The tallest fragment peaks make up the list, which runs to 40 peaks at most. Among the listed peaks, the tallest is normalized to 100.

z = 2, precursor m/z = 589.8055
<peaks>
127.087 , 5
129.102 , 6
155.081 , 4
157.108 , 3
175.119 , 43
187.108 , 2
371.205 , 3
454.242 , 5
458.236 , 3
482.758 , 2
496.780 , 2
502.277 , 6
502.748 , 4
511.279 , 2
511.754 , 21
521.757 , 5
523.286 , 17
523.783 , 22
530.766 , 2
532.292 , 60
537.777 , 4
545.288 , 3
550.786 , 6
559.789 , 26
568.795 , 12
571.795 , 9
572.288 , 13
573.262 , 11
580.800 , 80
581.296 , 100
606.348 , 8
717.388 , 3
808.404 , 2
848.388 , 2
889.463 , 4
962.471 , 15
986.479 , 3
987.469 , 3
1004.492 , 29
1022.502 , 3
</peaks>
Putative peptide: DVRSDFQRR (very strong)
Mods: none
Chemical formula: C48H79N19O16
Calculated mass: 1177.5952 Da
Mass error: +1.0 ppm
Share of listed intensity explained: 72%
From protein: Prolyl 3-hydroxylase 2 (P3H2, Q8IVL5)
Position in protein: 140-148
Taxon: Homo sapiens
Neutral mass: 1177.596 Da
Explained peaks: {"precursor-NH3^2": 581.296, "precursor-H2O^2": 580.800, "y_8^2": 532.292, "y_1": 175.119, "b_8": 1004.492, "y_8-NH3^2": 523.783, "y_8-H2O^2": 523.286, "b_5": 573.262, "y_4": 606.348, "b_8^2": 502.748, "b_8-NH3": 987.469, "b_4": 458.236, "y_1-H2O": 157.108, "b_8-H2O": 986.479, "b_3": 371.205, "b_7": 848.388, "a_2": 187.108, "y_7^2": 482.758, "y_6": 808.404}

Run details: Source organism: Homo sapiens. Sample conditions: extract: HLA-I bound peptides (immunoprecipitation). A protease was not used on the sample before the peptides were measured. Mass spectrometer Orbitrap Fusion Lumos, fragmentation HCD.